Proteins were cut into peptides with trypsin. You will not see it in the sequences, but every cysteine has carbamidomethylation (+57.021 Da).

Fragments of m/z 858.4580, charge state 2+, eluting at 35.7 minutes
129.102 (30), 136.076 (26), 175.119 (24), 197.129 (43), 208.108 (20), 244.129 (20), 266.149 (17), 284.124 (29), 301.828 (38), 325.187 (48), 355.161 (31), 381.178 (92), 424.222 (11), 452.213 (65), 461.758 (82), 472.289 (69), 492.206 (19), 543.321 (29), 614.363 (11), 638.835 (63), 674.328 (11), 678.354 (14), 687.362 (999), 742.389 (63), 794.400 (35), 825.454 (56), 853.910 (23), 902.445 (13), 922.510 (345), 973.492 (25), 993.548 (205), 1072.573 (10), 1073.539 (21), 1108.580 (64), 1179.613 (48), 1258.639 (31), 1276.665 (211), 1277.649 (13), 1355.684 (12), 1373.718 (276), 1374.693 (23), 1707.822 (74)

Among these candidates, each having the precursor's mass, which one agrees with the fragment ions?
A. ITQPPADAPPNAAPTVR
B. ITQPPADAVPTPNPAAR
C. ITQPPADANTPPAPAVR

Selected: A, ITQPPADAPPNAAPTVR.

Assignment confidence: 99%
Fragment annotation:
| m/z | ion |
|---|---|
| 175.119 | y1 |
| 197.129 | b2-18 |
| 266.149 | int. PPA |
| 284.124 | int. PAD |
| 325.187 | b3-18 |
| 355.161 | int. PADA |
| 381.178 | int. PPAD |
| 424.222 | int. TQPP |
| 452.213 | int. PPADA |
| 461.758 | y9(2+) |
| 472.289 | y4 |
| 543.321 | y5 |
| 614.363 | y6 |
| 638.835 | y13(2+) |
| 678.354 | y14-18(2+) |
| 687.362 | y14(2+) |
| 742.389 | y15-18(2+) |
| 794.400 | b8 |
| 825.454 | y8 |
| 922.510 | y9 |
| 993.548 | y10 |
| 1108.580 | y11 |
| 1179.613 | y12 |
| 1276.665 | y13 |
| 1373.718 | y14 |